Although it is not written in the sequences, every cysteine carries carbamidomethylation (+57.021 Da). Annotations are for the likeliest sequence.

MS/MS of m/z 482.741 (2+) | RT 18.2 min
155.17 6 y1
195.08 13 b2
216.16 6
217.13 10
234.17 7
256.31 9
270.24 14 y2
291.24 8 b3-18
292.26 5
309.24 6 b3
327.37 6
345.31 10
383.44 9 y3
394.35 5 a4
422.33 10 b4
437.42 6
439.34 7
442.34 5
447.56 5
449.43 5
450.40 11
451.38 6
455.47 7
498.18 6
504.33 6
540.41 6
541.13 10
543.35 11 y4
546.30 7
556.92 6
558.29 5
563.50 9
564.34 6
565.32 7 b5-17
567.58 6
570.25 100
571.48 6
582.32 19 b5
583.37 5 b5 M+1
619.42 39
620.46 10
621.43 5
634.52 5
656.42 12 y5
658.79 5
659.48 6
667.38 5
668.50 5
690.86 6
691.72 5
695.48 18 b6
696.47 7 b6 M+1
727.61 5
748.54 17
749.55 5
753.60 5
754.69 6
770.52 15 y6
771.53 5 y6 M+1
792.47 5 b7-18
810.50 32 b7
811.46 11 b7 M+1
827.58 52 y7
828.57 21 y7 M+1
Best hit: HGNLCLDK[+8.0142]
Match confidence: firm, 99%
Mods: a heavy SILAC label on K8; Elemental formula: C33[13C]6H65N11[15N]2O13S; Monoisotopic mass: 963.4687 Da; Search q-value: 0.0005; Stretches of unproven order: none

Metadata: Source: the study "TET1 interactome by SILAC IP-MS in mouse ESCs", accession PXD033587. The sample material stems from Mus musculus. Experimental condition: material: embryonic stem cells; silac mix: empty vector IP (light) vs Tet1 FLAG IP (heavy). Digestion was done with trypsin. Peptides were fragmented with CID and the spectra were recorded on LTQ Orbitrap Velos. MS2 resolution: low (0.5 m/z tolerance).